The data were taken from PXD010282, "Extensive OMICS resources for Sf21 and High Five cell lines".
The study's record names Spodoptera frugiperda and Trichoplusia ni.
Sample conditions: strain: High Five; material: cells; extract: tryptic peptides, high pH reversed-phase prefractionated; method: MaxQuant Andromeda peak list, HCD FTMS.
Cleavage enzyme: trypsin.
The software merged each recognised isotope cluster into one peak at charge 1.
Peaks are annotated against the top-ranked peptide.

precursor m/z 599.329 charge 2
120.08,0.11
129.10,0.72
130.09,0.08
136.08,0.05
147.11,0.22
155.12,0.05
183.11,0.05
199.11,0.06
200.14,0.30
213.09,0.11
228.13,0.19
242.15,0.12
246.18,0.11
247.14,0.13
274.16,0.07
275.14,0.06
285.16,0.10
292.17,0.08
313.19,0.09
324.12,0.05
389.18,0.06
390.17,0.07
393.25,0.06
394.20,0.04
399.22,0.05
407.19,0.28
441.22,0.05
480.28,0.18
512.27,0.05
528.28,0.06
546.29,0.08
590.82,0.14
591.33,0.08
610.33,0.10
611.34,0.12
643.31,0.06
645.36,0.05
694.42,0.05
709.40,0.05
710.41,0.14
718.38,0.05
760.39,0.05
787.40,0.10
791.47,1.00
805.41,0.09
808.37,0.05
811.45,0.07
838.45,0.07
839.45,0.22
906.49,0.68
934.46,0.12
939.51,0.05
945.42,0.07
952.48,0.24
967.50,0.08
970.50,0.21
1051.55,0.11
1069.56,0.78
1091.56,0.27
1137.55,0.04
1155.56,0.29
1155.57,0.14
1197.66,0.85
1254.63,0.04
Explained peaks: 120.08 = imm F, 129.10 = y1-H2O, 130.09 = y1-NH3, 136.08 = imm Y, 147.11 = y1, 199.11 = int. PT, 213.09 = int. DP, 246.18 = y2, 247.14 = int. FV, 274.16 = b2-H2O, 275.14 = b2-NH3, 292.17 = b2, 389.18 = b3-H2O, 390.17 = b3-NH3, 393.25 = y3, 394.20 = b7-H2O++, 399.22 = int. PTLS, 407.19 = b3, 480.28 = y4, 546.29 = int. PTLSF, 590.82 = precursor-NH3++, 645.36 = int. PTLSFV, 694.42 = y6, 718.38 = b6, 787.40 = b7-H2O, 791.47 = y7, 805.41 = b7, 906.49 = y8, 934.46 = b8-H2O, 952.48 = b8, 1051.55 = b9, 1069.56 = y9, 1197.66 = precursor
Call: KYDPTLSFVK (99%)
PTMs: none
Calculated monoisotopic mass: 1196.6441 Da
Explained intensity: 67%
Protein match: Cysteine and histidine-rich domain-containing protein (LOC113497396, A0A7E5VX96)
Position in protein: 240-249
Precursor neutral mass: 1196.643 Da
Residues whose order the peaks leave open: T5-L6